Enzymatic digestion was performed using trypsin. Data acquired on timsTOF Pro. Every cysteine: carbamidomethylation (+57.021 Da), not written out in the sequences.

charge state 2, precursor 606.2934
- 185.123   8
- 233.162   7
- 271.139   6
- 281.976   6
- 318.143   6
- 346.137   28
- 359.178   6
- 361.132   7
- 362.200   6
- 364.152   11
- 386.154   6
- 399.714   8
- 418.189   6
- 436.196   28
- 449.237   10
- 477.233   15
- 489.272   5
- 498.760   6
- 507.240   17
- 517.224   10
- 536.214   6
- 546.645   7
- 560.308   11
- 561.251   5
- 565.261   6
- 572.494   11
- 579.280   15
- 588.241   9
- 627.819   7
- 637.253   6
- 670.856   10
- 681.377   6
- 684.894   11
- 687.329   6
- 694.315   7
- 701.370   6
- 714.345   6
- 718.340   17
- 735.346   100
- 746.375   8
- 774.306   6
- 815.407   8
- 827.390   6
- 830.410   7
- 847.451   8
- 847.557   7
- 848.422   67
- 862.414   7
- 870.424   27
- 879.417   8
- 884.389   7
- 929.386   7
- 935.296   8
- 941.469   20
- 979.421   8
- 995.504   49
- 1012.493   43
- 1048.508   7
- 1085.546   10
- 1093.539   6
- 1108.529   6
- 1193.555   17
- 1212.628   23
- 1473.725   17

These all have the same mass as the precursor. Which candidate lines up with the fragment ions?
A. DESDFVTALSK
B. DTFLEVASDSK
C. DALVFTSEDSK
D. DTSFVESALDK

Choice B (DTFLEVASDSK). How many b and y ions match? 0 for A, 7 for B, 0 for C and 1 for D.

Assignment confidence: very high
Peak assignments: 346.137 (b3-18), 359.178 (y7-18^2), 361.132 (ASDS internal), 364.152 (b3), 418.189 (y4-18), 436.196 (y4), 449.237 (a4), 477.233 (b4), 489.272 (FLEV internal), 507.240 (y5), 687.329 (b6-18), 735.346 (y7), 830.410 (y8-18), 848.422 (y8), 995.504 (y9)